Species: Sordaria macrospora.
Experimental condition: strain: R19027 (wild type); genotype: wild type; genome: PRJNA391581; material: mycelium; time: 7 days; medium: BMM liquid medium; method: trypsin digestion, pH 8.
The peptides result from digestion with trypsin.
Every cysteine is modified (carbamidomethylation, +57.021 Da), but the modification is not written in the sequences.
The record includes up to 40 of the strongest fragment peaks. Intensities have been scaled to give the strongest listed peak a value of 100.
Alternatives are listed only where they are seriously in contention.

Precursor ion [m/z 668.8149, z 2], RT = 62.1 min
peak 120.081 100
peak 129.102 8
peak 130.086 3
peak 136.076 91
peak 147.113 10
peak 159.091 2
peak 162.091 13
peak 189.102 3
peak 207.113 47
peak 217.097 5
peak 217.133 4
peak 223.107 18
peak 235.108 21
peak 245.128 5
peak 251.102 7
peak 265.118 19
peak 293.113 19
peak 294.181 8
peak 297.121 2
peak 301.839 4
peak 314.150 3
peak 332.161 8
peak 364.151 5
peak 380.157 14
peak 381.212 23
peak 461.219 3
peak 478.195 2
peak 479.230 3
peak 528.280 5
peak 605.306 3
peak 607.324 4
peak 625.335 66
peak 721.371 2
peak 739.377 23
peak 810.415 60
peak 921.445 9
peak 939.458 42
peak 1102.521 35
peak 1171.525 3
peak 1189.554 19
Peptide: FSYEANPFSFK [secure]
Theoretical neutral mass: 1335.6136 Da | Explained intensity: 95% | Cleavages seen: 10 of 10 | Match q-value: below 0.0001 | From protein: alpha-glucosidase (SMACR_08660, A0A8S8ZKC9) | Residues: 107-117 | Protein's organism: Sordaria macrospora | Observed mass: 1335.615 Da | Order taken from the database: none
Fragment ions:
- imm. F, 120.081
- y1-H2O, 129.102
- y1-NH3, 130.086
- imm. Y, 136.076
- y1, 147.113
- a2, 207.113
- b2-H2O, 217.097
- internal-PF-CO, 217.133
- internal-SY-CO, 223.107
- b2, 235.108
- internal-PF, 245.128
- internal-SY, 251.102
- internal-YE-CO, 265.118
- internal-YE, 293.113
- y2, 294.181
- internal-PFS-H2O, 314.150
- internal-PFS, 332.161
- internal-YEA, 364.151
- b3-H2O, 380.157
- y3, 381.212
- internal-YEAN, 478.195
- internal-PFSF, 479.230
- y4, 528.280
- y5-H2O, 607.324
- y5, 625.335
- y6-H2O, 721.371
- y6, 739.377
- y7, 810.415
- y8-H2O, 921.445
- y8, 939.458
- y9, 1102.521
- y10, 1189.554